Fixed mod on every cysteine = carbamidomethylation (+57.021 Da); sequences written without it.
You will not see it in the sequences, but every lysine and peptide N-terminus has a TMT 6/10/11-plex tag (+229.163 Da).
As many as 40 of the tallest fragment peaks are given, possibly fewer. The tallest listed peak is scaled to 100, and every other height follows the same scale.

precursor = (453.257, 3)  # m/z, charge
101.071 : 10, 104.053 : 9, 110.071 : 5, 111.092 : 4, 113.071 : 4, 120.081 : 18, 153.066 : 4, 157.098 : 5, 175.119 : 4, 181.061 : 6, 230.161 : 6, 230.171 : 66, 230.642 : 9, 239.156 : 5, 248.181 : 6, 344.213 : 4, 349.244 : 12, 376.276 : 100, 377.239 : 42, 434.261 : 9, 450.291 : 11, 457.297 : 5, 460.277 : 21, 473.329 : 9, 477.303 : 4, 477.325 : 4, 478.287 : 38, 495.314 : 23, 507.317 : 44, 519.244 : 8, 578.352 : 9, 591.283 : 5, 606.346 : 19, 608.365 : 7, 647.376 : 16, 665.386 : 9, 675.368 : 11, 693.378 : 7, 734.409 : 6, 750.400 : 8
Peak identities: y(1) +K (376.28) | y(2) +M (507.32) | y(3) +T (608.37) | y(4) +G (665.39) | b(1) +F (377.24) | b(2) +T (478.29) | b(3) +Q (606.35) | b(4) +S (693.38) | b(5) +G (750.40) | y(4)-18 (647.38) | y(5)-18 (734.41) | b(2)-18 (460.28) | b(4)-18 (675.37) | a(1) (349.24) | a(2) (450.29) | a(3) (578.35) | imm. Q (101.07) | imm. M (104.05) | imm. F (120.08) | intact tag (230.17)
Possible peptides:
#1 FTQSGTMK 99%
Modifications: only the fixed ones
Chemical formula: C54[13C]8H102N12[15N]2O17S
Theoretical neutral mass: 1356.7477 Da
Bond coverage: 7 of 7
Neutral mass: 1356.749 Da
Residues whose order the peaks leave open: none

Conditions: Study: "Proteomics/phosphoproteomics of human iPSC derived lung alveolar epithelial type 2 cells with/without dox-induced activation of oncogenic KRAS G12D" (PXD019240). Origin (species): Homo sapiens. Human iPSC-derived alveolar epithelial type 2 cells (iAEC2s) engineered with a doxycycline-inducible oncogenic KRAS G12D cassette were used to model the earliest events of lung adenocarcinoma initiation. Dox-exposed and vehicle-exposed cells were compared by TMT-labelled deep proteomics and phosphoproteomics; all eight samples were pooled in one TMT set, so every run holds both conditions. Recorded for this sample: strain: iPSC line with NKX2-1 GFP and SFTPC tdTomato reporters; material: iPSC-derived alveolar epithelial type 2 cells; genotype: doxycycline-inducible KRAS G12D in AAVS1; extract: whole proteome; tmt mix: doxycycline vs vehicle. Protein digestion was performed with trypsin. Instrument: Q Exactive HF-X. Multiply charged fragments may be listed at their singly charged m/z, since the data were charge-deconvoluted.